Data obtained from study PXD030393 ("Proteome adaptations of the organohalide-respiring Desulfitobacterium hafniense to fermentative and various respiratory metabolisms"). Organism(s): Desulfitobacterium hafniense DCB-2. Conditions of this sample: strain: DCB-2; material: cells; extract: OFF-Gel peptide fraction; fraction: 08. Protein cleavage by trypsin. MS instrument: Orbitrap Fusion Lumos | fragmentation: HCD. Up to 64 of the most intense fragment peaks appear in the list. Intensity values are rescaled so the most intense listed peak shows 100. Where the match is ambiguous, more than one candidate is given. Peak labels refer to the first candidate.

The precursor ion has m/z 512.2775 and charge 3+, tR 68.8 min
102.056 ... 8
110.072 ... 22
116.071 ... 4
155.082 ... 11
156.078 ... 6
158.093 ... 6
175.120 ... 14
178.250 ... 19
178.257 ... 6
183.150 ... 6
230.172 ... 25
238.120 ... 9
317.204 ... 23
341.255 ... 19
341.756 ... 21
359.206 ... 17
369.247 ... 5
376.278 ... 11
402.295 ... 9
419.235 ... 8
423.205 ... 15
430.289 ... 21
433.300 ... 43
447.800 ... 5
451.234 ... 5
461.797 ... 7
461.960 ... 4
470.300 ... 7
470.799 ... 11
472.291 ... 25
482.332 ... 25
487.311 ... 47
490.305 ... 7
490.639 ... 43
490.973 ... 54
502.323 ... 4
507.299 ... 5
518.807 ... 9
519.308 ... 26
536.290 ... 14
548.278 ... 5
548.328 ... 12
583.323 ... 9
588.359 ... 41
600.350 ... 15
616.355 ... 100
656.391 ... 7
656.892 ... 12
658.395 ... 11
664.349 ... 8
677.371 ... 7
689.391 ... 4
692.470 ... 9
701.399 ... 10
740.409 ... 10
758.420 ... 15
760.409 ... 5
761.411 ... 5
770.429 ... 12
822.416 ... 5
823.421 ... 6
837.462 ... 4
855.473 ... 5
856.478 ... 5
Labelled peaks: y1 = 175.120, y3 = 423.205, y4 = 536.290, y5 = 664.349, y7 = 822.416, b1 = 317.204, b2 = 430.289, b3 = 487.311, b4 = 616.355, b6 = 770.429, y1-NH3 = 158.093, y3-CH4SO = 359.206, y4-CH4SO = 472.291, y5-CH4SO = 600.350, y6-CH4SO = 701.399, y7-CH4SO = 758.420, y8-CH4SO = 855.473, y8-H2O(2+) = 451.234, a2 = 402.295, a4 = 588.359, imm(E) = 102.056, tag ion = 230.172, y8-CH4SO M+1 = 856.478
Call: [TMT6plex]-SIGEPGTQLTM[Oxidation]R - 99%
Modified residues: a TMT 6/10/11-plex tag on the N-terminus and oxidation on M11; Error: +5.4 ppm; Protein match: DNA-directed RNA polymerase subunit beta' (rpoC, Q250N9); Location: 887-898